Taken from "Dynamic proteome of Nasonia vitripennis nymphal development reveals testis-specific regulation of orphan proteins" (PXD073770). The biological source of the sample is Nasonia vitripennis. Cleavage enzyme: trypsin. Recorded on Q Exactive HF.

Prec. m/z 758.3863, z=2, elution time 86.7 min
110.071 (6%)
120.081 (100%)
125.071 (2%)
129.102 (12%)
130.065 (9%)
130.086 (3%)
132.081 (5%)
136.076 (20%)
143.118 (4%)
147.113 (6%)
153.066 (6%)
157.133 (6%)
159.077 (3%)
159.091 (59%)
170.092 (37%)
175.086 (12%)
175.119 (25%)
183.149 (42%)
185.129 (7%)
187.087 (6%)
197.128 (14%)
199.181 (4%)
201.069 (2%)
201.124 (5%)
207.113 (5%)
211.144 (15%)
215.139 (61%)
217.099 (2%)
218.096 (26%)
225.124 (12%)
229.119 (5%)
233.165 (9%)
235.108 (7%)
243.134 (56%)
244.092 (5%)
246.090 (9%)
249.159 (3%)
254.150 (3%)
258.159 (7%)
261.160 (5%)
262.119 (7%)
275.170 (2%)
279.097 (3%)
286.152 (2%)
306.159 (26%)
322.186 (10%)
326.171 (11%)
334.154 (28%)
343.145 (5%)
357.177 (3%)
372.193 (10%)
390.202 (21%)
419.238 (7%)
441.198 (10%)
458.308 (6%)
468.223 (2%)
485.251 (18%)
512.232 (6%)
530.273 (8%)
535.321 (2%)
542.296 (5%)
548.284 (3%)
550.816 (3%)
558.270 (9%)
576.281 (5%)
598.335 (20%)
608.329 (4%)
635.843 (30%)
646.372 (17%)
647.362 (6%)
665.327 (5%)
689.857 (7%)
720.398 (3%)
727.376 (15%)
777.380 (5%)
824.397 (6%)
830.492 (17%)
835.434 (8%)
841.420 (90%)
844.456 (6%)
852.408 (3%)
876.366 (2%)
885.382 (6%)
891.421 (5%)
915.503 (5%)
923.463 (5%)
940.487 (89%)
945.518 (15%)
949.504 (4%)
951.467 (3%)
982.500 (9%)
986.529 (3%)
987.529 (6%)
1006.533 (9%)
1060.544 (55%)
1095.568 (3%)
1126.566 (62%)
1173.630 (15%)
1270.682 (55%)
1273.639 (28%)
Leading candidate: NMPIDDAINLIMR - 0.99
Formula: C64H110N18O20S2; Intensity explained: 22%; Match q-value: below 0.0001; Measured neutral mass: 1514.758 Da; Order not shown by the fragments: N1-M2, A7-I8, N9-I11
Assigned peaks:
  175.119 y1
  218.096 a2
  246.090 b2
  306.159 y2
  326.171 PID internal
  343.145 b3
  441.198 PIDD internal
  512.232 PIDDA internal
  635.843 y11^2+
  646.372 y5
  830.492 y7
  945.518 y8
  1060.544 y9
  1173.630 y10
  1270.682 y11